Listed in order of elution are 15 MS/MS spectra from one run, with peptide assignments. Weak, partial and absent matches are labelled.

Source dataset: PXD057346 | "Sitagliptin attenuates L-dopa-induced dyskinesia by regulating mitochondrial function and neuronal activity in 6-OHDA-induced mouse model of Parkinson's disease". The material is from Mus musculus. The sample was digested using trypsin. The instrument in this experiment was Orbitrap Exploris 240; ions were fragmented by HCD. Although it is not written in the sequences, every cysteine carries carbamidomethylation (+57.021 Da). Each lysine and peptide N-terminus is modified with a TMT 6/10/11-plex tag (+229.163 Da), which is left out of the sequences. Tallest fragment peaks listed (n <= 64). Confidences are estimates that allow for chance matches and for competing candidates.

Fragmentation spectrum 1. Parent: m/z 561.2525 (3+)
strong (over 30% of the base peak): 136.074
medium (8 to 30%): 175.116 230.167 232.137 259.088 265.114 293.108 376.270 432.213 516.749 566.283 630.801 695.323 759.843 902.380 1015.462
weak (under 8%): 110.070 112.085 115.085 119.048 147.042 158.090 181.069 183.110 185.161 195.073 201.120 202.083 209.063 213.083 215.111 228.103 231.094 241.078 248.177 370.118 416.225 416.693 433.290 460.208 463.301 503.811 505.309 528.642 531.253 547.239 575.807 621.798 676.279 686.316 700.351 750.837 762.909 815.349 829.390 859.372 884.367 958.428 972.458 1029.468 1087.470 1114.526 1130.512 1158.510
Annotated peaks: none
Putative peptide: unassigned
Precursor neutral mass: 1680.736 Da

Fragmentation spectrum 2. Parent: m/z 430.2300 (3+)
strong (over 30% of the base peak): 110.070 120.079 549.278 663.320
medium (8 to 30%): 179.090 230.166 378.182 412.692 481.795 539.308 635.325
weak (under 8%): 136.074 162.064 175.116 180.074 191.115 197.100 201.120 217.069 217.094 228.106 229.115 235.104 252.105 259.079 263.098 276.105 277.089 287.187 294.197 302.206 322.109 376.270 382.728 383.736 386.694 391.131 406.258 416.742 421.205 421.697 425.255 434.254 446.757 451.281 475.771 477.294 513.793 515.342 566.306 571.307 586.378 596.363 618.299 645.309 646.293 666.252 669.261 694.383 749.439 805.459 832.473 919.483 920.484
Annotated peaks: none
Putative peptide: none found
Precursor neutral mass: 1287.668 Da

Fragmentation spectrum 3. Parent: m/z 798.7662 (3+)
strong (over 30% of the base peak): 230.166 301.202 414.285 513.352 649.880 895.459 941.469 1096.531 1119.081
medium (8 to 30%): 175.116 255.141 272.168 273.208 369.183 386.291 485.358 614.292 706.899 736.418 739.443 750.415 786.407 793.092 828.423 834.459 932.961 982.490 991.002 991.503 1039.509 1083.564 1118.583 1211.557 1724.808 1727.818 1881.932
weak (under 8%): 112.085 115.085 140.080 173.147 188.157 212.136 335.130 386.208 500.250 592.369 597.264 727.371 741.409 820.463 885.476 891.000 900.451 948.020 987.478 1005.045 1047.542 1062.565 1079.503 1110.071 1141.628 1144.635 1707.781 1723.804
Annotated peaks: none
Putative peptide: unassigned
Precursor neutral mass: 2393.277 Da

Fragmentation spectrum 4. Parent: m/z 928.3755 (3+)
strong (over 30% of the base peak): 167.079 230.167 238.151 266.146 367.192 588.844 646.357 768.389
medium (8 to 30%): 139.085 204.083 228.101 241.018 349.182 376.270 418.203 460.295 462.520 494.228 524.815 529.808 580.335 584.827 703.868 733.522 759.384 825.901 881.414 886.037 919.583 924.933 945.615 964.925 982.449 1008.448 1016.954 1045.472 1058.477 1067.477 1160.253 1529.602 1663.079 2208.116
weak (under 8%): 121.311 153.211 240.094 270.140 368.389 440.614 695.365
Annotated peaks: none
Putative peptide: unassigned
Precursor neutral mass: 2782.105 Da

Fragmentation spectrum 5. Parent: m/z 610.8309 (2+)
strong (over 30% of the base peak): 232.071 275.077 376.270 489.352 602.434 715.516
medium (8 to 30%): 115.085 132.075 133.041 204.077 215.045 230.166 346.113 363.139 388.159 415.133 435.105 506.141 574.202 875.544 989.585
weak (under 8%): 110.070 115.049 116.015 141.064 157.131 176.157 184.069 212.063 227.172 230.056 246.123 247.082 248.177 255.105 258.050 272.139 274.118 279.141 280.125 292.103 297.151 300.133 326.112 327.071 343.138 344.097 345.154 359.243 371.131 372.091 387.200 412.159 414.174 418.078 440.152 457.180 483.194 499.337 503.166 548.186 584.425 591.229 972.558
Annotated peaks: none
Putative peptide: no reliable match
Precursor neutral mass: 1219.647 Da

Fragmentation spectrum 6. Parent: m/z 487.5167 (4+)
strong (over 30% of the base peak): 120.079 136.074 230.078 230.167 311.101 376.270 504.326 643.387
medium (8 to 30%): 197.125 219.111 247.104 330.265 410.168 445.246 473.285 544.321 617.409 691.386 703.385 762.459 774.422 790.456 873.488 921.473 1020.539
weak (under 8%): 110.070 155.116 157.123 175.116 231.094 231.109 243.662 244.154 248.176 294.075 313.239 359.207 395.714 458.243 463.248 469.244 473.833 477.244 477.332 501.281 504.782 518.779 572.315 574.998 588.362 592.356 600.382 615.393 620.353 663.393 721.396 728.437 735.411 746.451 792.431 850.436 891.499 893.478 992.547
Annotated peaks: none
Putative peptide: no confident match
Precursor neutral mass: 1946.038 Da

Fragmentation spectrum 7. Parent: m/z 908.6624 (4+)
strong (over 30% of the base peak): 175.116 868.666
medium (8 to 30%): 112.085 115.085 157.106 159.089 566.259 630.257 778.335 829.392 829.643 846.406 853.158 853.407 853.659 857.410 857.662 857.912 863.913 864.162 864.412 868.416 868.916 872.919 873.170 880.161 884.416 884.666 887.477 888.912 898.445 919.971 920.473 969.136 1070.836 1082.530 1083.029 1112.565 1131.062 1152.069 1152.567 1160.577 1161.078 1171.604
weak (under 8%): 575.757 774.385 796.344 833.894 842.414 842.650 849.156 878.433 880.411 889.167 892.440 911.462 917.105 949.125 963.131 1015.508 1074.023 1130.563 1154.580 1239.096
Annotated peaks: none
Putative peptide: no confident match
Precursor neutral mass: 3630.620 Da

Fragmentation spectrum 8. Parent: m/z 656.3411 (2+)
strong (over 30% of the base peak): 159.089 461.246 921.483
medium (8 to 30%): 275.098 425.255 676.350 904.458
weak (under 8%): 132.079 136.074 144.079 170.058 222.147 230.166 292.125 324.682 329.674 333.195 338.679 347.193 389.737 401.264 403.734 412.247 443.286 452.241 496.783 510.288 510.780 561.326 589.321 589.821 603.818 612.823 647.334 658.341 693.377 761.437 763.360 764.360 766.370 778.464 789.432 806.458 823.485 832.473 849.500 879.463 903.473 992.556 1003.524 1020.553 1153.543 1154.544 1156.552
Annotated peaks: 292.125 is y2+ +WS, 443.286 is b2+ +GR, 693.377 is b4+ +YS, 347.193 is b4++, 806.458 is b5+ +L, 403.734 is b5++, 921.483 is b6+ +D, 461.246 is b6++, 1020.553 is b7+ +V, 510.780 is b7++, 603.818 is b8++ +W, 589.321 is b3-NH3+, 676.350 is b4-NH3+, 338.679 is b4-NH3++, 789.432 is b5-NH3+, 903.473 is b6-H2O+, 904.458 is b6-NH3+, 452.241 is b6-H2O++, 1003.524 is b7-NH3+, 778.464 is a5+, 992.556 is a7+, 647.334 is parent-H2O++, 136.074 is immonium Y, 159.089 is immonium W, 230.166 is tag ion
Putative peptide: GRYSLDVWS
Confidence: moderate, 80%
Precursor neutral mass: 1310.668 Da

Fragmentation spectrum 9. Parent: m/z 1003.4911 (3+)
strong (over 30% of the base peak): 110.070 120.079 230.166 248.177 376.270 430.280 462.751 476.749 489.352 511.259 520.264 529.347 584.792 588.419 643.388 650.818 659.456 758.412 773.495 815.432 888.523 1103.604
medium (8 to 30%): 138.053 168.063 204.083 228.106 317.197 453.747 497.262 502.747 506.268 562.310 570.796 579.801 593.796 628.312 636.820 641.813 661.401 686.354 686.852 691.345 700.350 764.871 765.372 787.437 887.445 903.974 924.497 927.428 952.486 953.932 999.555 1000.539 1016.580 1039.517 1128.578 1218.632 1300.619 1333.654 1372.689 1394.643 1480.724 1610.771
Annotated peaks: none
Putative peptide: unassigned
Precursor neutral mass: 3007.451 Da

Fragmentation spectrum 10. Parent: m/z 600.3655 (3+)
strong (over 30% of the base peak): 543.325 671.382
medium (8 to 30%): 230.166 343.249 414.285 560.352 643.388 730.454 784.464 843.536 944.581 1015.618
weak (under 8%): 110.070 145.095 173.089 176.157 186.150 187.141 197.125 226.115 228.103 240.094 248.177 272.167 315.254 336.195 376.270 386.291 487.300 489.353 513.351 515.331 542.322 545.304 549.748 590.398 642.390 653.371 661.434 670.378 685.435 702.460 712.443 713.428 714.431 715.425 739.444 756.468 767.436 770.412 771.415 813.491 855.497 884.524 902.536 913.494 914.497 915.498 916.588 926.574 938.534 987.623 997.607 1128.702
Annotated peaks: none
Putative peptide: no peptide assigned
Precursor neutral mass: 1798.075 Da

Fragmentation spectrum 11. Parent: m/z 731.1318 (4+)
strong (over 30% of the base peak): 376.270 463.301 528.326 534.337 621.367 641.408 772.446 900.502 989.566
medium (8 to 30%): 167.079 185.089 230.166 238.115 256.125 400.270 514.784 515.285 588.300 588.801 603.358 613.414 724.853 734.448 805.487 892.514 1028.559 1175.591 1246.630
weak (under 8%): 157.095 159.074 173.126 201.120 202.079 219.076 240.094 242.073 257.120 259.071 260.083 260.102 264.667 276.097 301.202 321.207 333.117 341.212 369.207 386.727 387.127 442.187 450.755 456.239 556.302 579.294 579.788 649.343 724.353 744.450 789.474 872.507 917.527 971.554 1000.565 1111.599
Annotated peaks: none
Putative peptide: not identified
Precursor neutral mass: 2920.498 Da

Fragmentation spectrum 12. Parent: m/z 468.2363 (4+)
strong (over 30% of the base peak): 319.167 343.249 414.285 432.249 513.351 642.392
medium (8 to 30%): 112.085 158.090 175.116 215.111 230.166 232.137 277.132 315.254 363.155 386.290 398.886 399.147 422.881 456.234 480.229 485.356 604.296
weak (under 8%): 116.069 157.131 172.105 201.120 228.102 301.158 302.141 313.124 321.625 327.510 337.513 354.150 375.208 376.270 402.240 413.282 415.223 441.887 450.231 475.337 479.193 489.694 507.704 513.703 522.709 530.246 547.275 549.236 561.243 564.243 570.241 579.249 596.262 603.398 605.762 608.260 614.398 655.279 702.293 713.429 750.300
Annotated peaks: none
Putative peptide: unknown
Precursor neutral mass: 1868.916 Da

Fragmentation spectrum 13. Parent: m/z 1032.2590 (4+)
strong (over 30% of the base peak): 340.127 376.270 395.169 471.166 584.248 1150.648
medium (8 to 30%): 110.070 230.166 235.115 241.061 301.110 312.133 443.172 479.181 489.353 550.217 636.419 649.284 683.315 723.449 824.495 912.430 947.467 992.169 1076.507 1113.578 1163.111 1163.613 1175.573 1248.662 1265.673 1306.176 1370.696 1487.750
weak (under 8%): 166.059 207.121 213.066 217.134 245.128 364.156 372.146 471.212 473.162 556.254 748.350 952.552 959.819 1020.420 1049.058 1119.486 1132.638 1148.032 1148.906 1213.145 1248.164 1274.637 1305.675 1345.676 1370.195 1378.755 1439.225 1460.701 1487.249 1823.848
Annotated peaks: none
Putative peptide: unidentified
Precursor neutral mass: 4125.007 Da

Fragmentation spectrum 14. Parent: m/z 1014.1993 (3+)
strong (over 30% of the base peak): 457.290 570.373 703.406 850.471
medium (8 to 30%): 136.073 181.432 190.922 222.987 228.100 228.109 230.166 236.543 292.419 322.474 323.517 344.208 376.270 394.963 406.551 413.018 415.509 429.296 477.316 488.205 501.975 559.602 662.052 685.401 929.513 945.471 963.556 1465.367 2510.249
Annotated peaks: none
Putative peptide: no confident match
Precursor neutral mass: 3039.576 Da

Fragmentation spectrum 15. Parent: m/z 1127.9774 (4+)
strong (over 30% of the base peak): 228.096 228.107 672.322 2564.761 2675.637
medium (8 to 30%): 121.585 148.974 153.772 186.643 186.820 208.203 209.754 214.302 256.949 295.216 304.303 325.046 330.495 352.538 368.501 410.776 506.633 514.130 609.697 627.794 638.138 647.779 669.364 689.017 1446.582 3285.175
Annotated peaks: none
Putative peptide: none found
Precursor neutral mass: 4507.880 Da